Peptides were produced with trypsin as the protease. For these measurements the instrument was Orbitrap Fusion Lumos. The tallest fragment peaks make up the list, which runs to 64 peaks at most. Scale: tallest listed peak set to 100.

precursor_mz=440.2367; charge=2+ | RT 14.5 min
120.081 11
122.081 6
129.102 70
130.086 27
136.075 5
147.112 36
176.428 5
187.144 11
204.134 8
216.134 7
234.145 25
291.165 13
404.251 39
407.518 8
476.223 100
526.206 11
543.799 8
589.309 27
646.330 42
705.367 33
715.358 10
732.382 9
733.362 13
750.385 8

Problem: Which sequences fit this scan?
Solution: FRGDIGSK
P(correct): 0.99

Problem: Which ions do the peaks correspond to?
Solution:
120.08  immonium F
129.10  y1-18
130.09  y1-17
147.11  y1
216.13  y2-18
234.15  y2
291.17  y3
404.25  y4
476.22  b4
589.31  b5
646.33  b6
705.37  a7
715.36  b7-18
733.36  b7

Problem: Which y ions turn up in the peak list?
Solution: y1, y2, y3 and y4.